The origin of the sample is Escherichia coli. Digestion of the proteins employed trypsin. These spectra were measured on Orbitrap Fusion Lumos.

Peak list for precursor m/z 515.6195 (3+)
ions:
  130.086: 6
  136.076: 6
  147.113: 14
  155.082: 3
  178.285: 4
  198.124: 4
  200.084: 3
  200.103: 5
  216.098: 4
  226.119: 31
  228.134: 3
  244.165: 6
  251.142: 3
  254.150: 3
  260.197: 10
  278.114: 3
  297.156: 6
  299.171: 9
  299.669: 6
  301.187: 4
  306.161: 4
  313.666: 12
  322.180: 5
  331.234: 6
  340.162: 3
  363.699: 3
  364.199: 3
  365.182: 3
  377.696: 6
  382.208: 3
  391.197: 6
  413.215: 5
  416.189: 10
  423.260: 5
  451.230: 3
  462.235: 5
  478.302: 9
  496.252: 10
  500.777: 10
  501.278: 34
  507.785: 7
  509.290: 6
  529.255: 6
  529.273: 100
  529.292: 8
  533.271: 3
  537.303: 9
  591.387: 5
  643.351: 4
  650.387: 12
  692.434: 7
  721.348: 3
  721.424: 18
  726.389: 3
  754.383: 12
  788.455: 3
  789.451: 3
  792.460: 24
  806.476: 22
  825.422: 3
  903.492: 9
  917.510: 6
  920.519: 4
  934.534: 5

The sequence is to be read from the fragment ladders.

The neutral mass is 1543.837 Da for the 3+ precursor at m/z 515.6195.

The y-ion series, read from the C-terminus, with a start of 19.018 (water plus a proton):
y1 147.113: +128.095 = K
y2 260.197: +113.084 = L/I
y3 331.234: +71.037 = A
y4 478.302: +147.068 = F
y5 591.387: +113.085 = L/I
y6 692.434: +101.047 = T
y7 806.476: +114.042 = N
y8 934.534: +128.058 = Q
From the last y ion up to MH+: 610.31 = a gap, not read here

b ions in order from the N-terminus, measured from a proton (1.007):
b2 200.103: +199.096 = possibly A + Q (order not shown)
b3 299.171: +99.068 = V

From b 299.171, y 934.534 and the neutral mass: 312.15 = a gap, not read here

That gives [199.096]V[312.15]QNTLFALK; these steps do not settle the rest. Mass does not tell L from I, so L stands for either.

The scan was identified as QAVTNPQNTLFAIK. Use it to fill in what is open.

Gap 199.096 -> QA (199.096)
Gap 312.15 -> TNP (312.143)
The peptide's calculated mass is 1543.836 Da.

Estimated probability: 99%
Peaks accounted for: 147.113 -> y1 | 260.197 -> y2 | 331.234 -> y3 | 478.302 -> y4 | 591.387 -> y5 | 692.434 -> y6 | 806.476 -> y7 | 934.534 -> y8 | 200.103 -> b2 | 299.171 -> b3 | 130.086 -> y1-NH3 | 789.451 -> y7-NH3 | 917.510 -> y8-NH3 | 507.785 -> y9-NH3^2+ | 382.208 -> b4-H2O | 496.252 -> b5-H2O | 340.162 -> int(NPQ)
Apparently also in the isolation window: DRSGLPQAALNYIK/3 at m/z 515.95, with 416.189 -> b4 | 423.260 -> y3 | 529.273 -> b5 | 537.303 -> y4 | 650.387 -> y5 | 721.424 -> y6 | 754.383 -> b7 | 792.460 -> y7 | 825.422 -> b8 | 920.519 -> y8